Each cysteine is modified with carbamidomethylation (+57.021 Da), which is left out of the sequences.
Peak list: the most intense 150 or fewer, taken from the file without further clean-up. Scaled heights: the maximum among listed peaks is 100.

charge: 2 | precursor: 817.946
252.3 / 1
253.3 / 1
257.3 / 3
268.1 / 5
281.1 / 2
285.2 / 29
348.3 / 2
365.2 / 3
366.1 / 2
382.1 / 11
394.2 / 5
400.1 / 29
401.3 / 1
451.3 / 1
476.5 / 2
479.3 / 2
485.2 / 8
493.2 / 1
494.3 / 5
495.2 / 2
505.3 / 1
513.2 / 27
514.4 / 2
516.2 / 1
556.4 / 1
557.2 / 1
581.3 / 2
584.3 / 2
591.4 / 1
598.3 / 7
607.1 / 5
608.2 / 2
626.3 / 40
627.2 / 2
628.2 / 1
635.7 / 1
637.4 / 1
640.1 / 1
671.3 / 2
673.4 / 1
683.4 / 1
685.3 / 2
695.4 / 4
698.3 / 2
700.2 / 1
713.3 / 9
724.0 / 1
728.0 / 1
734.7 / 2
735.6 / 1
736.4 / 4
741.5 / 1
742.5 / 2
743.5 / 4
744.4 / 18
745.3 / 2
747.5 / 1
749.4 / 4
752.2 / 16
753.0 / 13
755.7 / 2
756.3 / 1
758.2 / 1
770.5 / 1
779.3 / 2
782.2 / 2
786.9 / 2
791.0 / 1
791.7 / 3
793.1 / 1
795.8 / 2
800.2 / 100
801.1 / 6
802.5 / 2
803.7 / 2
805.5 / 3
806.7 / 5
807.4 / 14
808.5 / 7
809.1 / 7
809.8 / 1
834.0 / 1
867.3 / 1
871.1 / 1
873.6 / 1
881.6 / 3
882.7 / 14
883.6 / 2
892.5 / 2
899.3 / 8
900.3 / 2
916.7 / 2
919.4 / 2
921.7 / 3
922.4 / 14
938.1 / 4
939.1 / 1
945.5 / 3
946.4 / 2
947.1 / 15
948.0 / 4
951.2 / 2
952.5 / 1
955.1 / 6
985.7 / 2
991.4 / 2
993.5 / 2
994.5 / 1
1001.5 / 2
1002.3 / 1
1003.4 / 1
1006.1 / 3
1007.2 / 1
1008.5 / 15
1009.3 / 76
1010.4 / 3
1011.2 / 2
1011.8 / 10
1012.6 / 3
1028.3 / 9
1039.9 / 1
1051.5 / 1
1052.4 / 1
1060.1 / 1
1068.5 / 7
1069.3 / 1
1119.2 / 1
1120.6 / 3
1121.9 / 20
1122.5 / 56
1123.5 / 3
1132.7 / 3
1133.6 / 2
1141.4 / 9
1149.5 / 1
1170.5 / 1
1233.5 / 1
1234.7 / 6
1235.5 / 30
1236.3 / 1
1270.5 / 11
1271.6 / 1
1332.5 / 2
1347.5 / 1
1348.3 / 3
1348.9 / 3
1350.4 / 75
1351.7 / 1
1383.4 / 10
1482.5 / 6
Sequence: FHDIISDAEIEIVK(+6) (very strong, 99%)
Theoretical neutral mass: 1633.8659 Da; Intensity explained: 54%; Backbone bonds with an ion: 12 of 13; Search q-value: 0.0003; Organism: Mus musculus; Neutral mass: 1633.877 Da
Fragment annotation:
| m/z | ion |
|---|---|
| 1009.3 | y_9 |
| 1350.4 | y_12 |
| 1122.5 | y_10 |
| 626.3 | b_5 |
| 1235.5 | y_11 |
| 285.2 | b_2 |
| 400.1 | b_3 |
| 513.2 | b_4 |
| 744.4 | y_13^2+ |
| 922.4 | y_8 |
| 807.4 | y_7 |
| 1270.5 | b_11 |
| 382.1 | b_3-18 |
| 1383.4 | b_12 |
| 1141.4 | b_10 |
| 713.3 | b_6 |
| 1028.3 | b_9 |
| 485.2 | a_4 |
| 899.3 | b_8 |
| 808.5 | y_7 isotope |
| 598.3 | a_5 |
| 607.1 | y_5 |
| 494.3 | y_4 |
| 736.4 | y_6 |
| 365.2 | y_3 |
| 991.4 | y_9-18 |
| 900.3 | b_8 isotope |
| 627.2 | b_5 isotope |
| 401.3 | b_3 isotope |
| 1271.6 | b_11 isotope |

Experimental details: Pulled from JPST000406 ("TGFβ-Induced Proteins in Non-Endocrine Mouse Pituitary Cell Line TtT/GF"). Source organism: Mus musculus. Digestion was done with trypsin. Spectra from LTQ Orbitrap. The fragment scans are low resolution (about ±0.5 m/z).